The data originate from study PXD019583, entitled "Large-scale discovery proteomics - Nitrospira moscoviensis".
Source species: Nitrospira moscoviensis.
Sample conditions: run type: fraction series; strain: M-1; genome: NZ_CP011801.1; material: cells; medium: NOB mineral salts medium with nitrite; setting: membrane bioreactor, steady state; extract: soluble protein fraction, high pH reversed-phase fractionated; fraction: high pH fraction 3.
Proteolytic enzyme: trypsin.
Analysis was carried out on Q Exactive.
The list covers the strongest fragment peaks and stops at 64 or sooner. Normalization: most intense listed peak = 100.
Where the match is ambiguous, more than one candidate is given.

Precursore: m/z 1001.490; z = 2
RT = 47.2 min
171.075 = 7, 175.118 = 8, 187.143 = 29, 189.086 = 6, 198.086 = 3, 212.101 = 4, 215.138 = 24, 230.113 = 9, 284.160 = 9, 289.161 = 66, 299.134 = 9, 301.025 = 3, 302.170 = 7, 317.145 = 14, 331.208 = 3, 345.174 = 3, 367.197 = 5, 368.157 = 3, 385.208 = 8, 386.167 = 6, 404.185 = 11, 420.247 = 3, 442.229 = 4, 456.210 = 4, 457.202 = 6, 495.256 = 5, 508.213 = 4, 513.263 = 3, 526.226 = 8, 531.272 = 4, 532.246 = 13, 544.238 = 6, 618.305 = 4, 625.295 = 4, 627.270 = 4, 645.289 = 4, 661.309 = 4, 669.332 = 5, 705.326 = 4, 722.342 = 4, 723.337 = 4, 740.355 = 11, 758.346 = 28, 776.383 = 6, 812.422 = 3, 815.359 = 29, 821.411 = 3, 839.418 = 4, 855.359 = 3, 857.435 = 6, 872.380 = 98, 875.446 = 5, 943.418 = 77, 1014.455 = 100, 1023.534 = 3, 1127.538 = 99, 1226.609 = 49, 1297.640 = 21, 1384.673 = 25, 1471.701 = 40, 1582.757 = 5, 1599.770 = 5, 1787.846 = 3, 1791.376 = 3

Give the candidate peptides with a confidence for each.
TLSTQSSAVLAAGGPEQDGGR, 99%

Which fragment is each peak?
175.118 is y1; 289.161 is y3; 404.185 is y4; 532.246 is y5; 758.346 is y7; 815.359 is y8; 872.380 is y9; 943.418 is y10; 1014.455 is y11; 1127.538 is y12; 1226.609 is y13; 1297.640 is y14; 1384.673 is y15; 1471.701 is y16; 1599.770 is y17; 1787.846 is y19; 215.138 is b2; 302.170 is b3; 531.272 is b5; 618.305 is b6; 776.383 is b8; 875.446 is b9; 855.359 is y9-NH3; 284.160 is b3-H2O; 385.208 is b4-H2O; 513.263 is b5-H2O; 857.435 is b9-H2O; 187.143 is a2; 171.075 is internal ST-H2O; 189.086 is internal ST; 212.101 is internal GGP; 230.113 is internal TQ; 299.134 is internal STQ-H2O; 317.145 is internal STQ; 345.174 is internal SSAV

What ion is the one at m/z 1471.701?
For m/z 1471.701, the assignment is y16: the last 16 residues (SSAVLAAGGPEQDGGR), charge 1+.

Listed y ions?
y1, y3, y4, y5, y7, y8, y9, y10, y11, y12, y13, y14, y15, y16, y17 and y19.

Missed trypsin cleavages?
It has none.

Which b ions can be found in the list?
b2, b3, b5, b6, b8 and b9.